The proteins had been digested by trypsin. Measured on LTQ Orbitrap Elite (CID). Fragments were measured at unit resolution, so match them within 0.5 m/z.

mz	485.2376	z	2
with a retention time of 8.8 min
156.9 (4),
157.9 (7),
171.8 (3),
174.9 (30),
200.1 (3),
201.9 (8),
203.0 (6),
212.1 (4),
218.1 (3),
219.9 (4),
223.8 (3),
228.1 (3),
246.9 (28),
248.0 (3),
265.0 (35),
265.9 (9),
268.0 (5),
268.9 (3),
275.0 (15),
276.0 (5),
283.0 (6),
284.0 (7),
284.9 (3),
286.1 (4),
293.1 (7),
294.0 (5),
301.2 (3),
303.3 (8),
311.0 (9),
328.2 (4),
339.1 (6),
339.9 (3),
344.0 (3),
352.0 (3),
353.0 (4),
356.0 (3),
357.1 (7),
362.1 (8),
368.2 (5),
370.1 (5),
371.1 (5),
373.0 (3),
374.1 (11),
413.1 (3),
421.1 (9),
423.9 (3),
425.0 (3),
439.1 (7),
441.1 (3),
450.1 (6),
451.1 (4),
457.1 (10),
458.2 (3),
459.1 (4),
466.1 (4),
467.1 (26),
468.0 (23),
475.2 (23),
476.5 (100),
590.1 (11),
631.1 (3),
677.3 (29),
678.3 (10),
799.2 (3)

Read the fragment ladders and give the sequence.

Precursor: m/z 485.2376; charge: 2+; neutral mass: 968.461 Da.

Series: y; read from: C-terminus; start: water plus a proton (19.018):
y1 174.9: +155.9 = R
y2 303.3: +128.4 = K/Q
y3 374.1: +70.8 = A
y4 475.2: +101.1 = T
y5 590.1: +114.9 = D
y6 677.3: +87.2 = S
From the last y ion to the intact peptide (MH+): 292.2 = a gap that could be E + Y

What the steps support is (292.2 Da)SDTA(K/Q)R; they leave the rest open.

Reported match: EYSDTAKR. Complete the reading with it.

EY weighs 292.106, for the gap of 292.2.
The whole peptide comes to 968.456 Da, against 968.461 measured.

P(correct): 99%
Peak annotations: precursor-H2O++ = 476.5 | a2 = 265.0 | y1 = 174.9 | y6 = 677.3 | a4 = 467.1 | y4 = 475.2 | b2-H2O = 275.0 | y5 = 590.1 | y3 = 374.1 | y6 isotope = 678.3 | y4-H2O = 457.1 | y7++ = 421.1 | b3-H2O = 362.1 | y2 = 303.3 | b2 = 293.1 | y2-NH3 = 286.1